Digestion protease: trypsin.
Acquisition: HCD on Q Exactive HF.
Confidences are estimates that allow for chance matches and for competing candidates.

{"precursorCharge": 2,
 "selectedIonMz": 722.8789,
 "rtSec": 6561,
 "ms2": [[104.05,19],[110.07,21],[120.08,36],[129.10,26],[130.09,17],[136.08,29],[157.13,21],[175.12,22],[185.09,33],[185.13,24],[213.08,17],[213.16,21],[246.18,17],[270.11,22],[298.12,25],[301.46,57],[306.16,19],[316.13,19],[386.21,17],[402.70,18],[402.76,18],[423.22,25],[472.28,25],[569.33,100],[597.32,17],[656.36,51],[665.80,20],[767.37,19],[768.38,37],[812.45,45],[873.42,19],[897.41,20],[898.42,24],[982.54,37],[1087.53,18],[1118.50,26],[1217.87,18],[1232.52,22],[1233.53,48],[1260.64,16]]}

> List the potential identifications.
1) MPSFGIGVSPPEVK, probability 0.99

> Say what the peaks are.
104.05 (imm M); 120.08 (imm F); 129.10 (y1-18); 130.09 (y1-17); 246.18 (y2); 298.12 (b3-18); 316.13 (b3); 423.22 (int(PPEV)); 472.28 (y4); 569.33 (y5); 656.36 (y6); 812.45 (y8); 982.54 (y10)

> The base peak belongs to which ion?
m/z: 569.33 | Ion: y5 | Description: the last 5 residues (PPEVK), charge 1+

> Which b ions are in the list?
b3.

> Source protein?
Periaxin (PRX, A0A8D1Q964), residues 426 to 439; the same sequence is also encoded elsewhere (other genes: 3).

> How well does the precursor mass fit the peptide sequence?
The error is 0.0 ppm relative to the theoretical m/z of 722.8789.